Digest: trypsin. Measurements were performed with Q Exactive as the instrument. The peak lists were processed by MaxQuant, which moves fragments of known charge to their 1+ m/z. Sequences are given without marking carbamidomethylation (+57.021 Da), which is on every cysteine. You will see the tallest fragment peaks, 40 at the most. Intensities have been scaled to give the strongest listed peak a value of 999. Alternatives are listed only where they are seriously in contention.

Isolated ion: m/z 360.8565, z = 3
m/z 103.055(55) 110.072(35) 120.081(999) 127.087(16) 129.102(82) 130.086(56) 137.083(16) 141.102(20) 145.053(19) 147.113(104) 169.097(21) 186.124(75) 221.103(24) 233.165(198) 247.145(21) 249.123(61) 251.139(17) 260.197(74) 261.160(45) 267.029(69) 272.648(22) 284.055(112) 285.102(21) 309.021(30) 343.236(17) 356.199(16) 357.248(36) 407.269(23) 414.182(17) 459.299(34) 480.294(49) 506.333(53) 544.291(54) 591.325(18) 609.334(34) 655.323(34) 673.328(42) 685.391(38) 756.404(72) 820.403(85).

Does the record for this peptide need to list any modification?
Yes, it has oxidation on M6.

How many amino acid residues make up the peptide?
Residue count: 8.

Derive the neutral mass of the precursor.
It is 1079.548 Da, since (m/z − 1.00728) × 3 gives that value.

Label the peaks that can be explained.
110.072,imm. H
120.081,imm. F
129.102,y_1-18
130.086,y_1-17
147.113,y_1
233.165,a_2
260.197,y_2
261.160,b_2
272.648,y_4^2
285.102,HM(ox) internal
343.236,y_3-64
480.294,y_4-64
544.291,y_4
609.334,y_5-64
655.323,y_5-18
673.328,y_5
756.404,y_6-64
820.403,y_6

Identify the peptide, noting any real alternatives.
FIFEHM(ox)IK (prob. 0.99)

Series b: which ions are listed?
b2.

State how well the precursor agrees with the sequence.
Using the theoretical m/z of 360.8564, one obtains an error of +0.3 ppm.

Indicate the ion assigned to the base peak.
m/z 120.081: imm. F, the immonium ion of phenylalanine.